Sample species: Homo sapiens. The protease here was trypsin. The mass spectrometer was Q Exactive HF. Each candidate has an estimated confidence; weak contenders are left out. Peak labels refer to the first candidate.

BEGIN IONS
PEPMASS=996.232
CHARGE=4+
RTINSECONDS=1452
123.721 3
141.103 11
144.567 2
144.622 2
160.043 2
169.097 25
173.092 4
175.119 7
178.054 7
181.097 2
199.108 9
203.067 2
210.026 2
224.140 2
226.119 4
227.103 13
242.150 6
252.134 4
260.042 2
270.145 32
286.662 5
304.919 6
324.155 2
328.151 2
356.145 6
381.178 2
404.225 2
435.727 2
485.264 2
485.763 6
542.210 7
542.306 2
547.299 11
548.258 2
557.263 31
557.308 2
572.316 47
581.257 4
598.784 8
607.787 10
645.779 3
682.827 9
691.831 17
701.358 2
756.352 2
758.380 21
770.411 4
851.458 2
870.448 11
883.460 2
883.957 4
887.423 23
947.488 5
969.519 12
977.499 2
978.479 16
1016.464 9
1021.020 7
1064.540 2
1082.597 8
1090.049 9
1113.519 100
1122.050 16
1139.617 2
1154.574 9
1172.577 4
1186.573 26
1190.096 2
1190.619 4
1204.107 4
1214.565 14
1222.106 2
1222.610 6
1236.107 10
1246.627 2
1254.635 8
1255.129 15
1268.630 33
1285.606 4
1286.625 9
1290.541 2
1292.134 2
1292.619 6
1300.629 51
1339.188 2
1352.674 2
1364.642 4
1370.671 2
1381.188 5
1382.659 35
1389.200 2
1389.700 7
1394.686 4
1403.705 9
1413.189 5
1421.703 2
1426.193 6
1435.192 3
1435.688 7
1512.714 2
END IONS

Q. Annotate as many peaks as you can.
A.
mz,ion
175.119,y1
404.225,y3
572.316,y5
286.662,y5^2+
701.358,y6
758.380,y7
887.423,y8
1016.464,y9
1113.519,y10
557.263,y10^2+
1214.565,y11
607.787,y11^2+
1285.606,y12
1382.659,y13
691.831,y13^2+
756.352,y14^2+
547.299,b4
870.448,b7
435.727,b7^2+
969.519,b8
485.264,b8^2+
1082.597,b9
1139.617,b10
770.411,b13^2+
883.460,b15^2+
947.488,b16^2+
1021.020,b17^2+
1064.540,b18^2+
1122.050,b19^2+
1186.573,b20^2+
1236.107,b21^2+
1300.629,b22^2+
1435.192,b25^2+
548.258,y10-18^2+
598.784,y11-18^2+
1364.642,y13-18
682.827,y13-18^2+
1426.193,b25-18^2+
141.103,int(PA-28)
169.097,int(PA)
173.092,int(AT)
181.097,int(TP-18)
199.108,int(TP)
203.067,int(SD)
226.119,int(QP)
227.103,int(PE)
252.134,int(PAT-18)
270.145,int(PAT)
324.155,int(PPE)
328.151,int(TPE)
356.145,int(PEE)
542.210,int(PEEGE)
1435.688,b25^2+ M+1

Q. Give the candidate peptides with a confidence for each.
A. RYVQPPEVIGPM[+15.9949]RPEQFSDEVEPATPEEGEPATQR
Certainty: 0.99

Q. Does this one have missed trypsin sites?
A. n = 1; after R1.

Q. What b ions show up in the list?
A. b4, b7, b8, b9, b10, b13, b15, b16, b17, b18, b19, b20, b21, b22 and b25.